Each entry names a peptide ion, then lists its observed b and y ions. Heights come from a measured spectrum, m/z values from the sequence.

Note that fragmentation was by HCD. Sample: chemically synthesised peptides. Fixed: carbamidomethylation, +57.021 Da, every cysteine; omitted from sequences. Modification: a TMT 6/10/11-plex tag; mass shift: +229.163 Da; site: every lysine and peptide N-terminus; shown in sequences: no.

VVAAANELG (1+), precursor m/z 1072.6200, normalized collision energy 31
(329.2386) 69 (b1)
(428.3070) 81 (b2)
(432.2089) 2 (y4)
(499.3441) 98 (b3)
(570.3813) 100 (b4)
(641.4184) 77 (b5)
(744.3887) 2 (y8)
(755.4613) 43 (b6)
(884.5039) 76 (b7)
(997.5880) 34 (b8)

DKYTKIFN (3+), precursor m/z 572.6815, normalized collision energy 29
(133.0608) 20 (y1)
(280.1292) 15 (y2)
(345.1971) 90 (b1)
(351.7312) 55 (b2(2+))
(433.2628) 40 (b3(2+))
(483.7867) 35 (b4(2+))
(662.4156) 30 (b5(2+))
(686.4236) 100 (y7(2+))
(718.9576) 25 (b6(2+))
(750.4711) 10 (y4)
(792.4918) 15 (b7(2+))
(851.5188) 10 (y5)
(1014.5822) 10 (y6)

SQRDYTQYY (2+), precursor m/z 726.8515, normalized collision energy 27
(182.0812) 14 (y1)
(317.2022) 5 (b1)
(345.1445) 26 (y2)
(358.6981) 42 (b4(2+))
(440.2297) 7 (b5(2+))
(445.2608) 4 (b2)
(490.7536) 10 (b6(2+))
(554.7828) 92 (b7(2+))
(574.2507) 1 (y4)
(601.3619) 3 (b3)
(636.3145) 100 (b8(2+))
(716.3889) 31 (b4)
(737.3141) 8 (y5)
(980.4999) 9 (b6)
(1008.4421) 2 (y7)
(1108.5585) 23 (b7)
(1271.6218) 4 (b8)